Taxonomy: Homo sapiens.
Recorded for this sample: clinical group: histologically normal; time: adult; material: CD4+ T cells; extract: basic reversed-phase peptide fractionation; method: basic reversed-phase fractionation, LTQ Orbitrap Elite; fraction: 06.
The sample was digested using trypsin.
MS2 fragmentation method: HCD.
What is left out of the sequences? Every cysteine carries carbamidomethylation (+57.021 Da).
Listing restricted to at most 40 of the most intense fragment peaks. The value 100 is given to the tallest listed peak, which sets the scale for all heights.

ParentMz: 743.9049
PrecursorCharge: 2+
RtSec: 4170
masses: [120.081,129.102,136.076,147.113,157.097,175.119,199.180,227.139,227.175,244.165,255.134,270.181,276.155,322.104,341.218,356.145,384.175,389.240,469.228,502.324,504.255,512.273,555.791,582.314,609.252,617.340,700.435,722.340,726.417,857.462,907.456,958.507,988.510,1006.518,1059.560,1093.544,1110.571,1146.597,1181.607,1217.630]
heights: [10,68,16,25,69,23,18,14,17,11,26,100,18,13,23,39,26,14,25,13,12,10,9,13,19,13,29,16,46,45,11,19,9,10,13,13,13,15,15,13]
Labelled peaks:
147.113 y1
276.155 y2
389.240 y3
502.324 y4
857.462 y7
958.507 y8
1059.560 y9
1146.597 y10
1217.630 y11
157.097 b1
270.181 b2
341.218 b3
129.102 a1
199.180 internal IL-CO
227.175 internal IL
356.145 internal PEE
469.228 internal PEEI
582.314 internal PEEIL
Putative peptide: [Carbamyl]-LLASTTPEEILEK (confidence 0.99)
PTMs: carbamylation on the N-terminus; Chemical formula: C65H111N15O24; Intensity explained: 60%; Bonds covered: 10 of 12; Protein's organism: Homo sapiens; Observed mass: 1485.795 Da; Residues the ladder does not order: P7-E9